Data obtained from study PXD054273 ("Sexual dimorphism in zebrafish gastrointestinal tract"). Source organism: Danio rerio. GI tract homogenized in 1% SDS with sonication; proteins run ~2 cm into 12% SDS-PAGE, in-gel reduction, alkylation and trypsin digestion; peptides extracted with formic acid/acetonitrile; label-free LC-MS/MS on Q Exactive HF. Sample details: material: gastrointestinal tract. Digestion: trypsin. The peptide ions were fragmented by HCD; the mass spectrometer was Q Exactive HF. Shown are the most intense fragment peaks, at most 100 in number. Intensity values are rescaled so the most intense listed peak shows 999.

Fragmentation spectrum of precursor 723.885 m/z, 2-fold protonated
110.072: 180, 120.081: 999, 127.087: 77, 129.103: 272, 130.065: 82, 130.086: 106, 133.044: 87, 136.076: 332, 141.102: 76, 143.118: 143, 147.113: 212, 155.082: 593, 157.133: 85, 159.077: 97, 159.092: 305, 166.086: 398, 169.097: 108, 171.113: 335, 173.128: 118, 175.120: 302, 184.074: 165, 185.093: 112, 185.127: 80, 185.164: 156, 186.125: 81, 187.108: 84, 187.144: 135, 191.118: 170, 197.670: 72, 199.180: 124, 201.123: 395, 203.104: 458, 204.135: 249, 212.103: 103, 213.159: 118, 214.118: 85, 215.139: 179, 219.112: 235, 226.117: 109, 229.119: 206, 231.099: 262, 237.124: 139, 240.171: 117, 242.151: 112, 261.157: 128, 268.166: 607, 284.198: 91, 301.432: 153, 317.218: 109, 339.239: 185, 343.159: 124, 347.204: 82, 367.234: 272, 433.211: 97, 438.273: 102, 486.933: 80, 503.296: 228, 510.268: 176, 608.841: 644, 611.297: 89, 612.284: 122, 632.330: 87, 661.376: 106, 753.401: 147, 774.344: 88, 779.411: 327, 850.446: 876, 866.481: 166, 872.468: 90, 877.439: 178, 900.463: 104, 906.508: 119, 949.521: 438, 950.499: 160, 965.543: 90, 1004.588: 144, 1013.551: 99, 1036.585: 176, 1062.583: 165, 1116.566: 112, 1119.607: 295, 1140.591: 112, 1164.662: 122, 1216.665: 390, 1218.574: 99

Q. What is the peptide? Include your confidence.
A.
1. TEPGLVAFEWLGK, probability 0.99

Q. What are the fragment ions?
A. {"imm. F": 120.08, "y1-H2O+": 129.10, "y1-NH3+": 130.09, "y1+": 147.11, "imm. W": 159.09, "y2-H2O+": 186.13, "y2-NH3+": 187.11, "a2+": 203.10, "y2+": 204.14, "b2+": 231.10, "int. PGL": 268.17, "int. LVA": 284.20, "y3+": 317.22, "int. PGLV": 367.23, "int. PGLVA": 438.27, "y4+": 503.30, "y11++": 608.84, "y5+": 632.33, "y6+": 779.41, "y7+": 850.45, "y8+": 949.52, "y9+": 1062.58, "y10+": 1119.61, "y11+": 1216.67}

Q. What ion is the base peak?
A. That peak, m/z 120.081, is imm. F: the immonium ion of phenylalanine.

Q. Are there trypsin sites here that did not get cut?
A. Missed cleavages: none.